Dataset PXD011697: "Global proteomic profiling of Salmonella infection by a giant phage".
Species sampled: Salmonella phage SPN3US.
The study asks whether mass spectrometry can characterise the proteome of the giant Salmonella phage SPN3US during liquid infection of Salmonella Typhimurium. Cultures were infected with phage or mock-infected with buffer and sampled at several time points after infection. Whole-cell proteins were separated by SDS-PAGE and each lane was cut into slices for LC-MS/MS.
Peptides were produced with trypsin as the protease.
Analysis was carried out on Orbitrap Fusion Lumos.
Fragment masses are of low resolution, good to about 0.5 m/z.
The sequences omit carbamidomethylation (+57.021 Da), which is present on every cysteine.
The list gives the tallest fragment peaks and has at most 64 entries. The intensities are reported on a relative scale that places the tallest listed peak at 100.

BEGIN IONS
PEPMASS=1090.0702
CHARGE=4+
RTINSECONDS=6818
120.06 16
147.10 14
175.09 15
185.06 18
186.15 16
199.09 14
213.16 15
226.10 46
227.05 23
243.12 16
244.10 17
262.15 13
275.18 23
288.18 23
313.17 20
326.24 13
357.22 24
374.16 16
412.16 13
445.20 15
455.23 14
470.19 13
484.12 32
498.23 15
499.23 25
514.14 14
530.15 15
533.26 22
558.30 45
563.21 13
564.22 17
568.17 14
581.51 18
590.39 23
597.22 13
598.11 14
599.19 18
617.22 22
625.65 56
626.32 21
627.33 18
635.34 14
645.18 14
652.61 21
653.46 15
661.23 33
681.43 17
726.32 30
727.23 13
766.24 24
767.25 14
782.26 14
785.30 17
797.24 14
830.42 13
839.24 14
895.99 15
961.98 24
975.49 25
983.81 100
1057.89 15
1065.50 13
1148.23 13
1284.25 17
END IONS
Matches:
* HHQTYVNNANAALENLPEFASLPVEELITKLDQVPADKK, highly likely
Mods: none; Residues whose order the peaks leave open: H1-V6, N7-A9, N15-L16, P17-L22, P23-D32, Q33-V34, P35-K38
Assignments: y1 147.10, y5 558.30, y7 785.30, y17++ 961.98, y23++ 1284.25, y26+++ 975.49, b6 766.24, b9 1065.50, b9++ 533.26, b10++ 590.39, b11++ 625.65, b12++ 661.23, b14++ 782.26, b16++ 895.99, y2 or b2 275.18, F immonium 120.06, b6 M+1 767.25